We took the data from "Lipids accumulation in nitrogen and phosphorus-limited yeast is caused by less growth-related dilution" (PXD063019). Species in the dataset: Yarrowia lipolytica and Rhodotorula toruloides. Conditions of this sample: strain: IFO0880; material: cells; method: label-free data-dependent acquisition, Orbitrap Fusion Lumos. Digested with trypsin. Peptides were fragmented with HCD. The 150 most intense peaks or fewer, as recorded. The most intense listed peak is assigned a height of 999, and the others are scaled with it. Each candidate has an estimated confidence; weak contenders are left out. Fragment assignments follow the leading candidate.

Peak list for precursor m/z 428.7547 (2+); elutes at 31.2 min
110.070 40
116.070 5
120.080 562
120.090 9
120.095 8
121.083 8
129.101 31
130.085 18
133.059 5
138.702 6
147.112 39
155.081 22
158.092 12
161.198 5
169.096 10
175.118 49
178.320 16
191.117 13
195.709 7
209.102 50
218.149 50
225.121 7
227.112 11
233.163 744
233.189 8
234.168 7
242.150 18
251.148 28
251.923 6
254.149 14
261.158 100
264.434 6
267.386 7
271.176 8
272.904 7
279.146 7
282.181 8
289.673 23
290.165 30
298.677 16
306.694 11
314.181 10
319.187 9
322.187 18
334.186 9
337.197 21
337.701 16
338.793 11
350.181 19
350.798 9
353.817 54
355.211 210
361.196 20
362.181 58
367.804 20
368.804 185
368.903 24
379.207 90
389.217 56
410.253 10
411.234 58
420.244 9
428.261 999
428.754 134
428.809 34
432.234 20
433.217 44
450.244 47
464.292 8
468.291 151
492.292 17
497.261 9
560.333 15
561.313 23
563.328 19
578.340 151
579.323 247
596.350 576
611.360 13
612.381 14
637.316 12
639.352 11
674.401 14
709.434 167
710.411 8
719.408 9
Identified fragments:
y1 147.112
y2 218.149
y3 355.211
y4 468.291
y5 596.350
y5²⁺ 298.677
y6 709.434
b2 261.158
b3 389.217
b5 639.352
y1-H2O 129.101
y1-NH3 130.085
y3-H2O 337.197
y5-NH3 579.323
y5-NH3²⁺ 290.165
a2 233.163
a5 611.360
parent-NH3²⁺ 420.244
parent²⁺ 428.754
internal-HA 209.102
internal-IQ 242.150
internal-LH 251.148
internal-LHA 322.187
internal-QLH 379.207
internal-QLHA 450.244
internal-IQLH 492.292
H immonium 110.070
F immonium 120.080
F immonium+i 121.083
a2+i 234.168
Possible sequences: {"FIQLHAK": "99%"}
PTMs: none
Elemental formula: C41H65N11O9
Matched intensity: 62%
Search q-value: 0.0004
Observed mass: 855.495 Da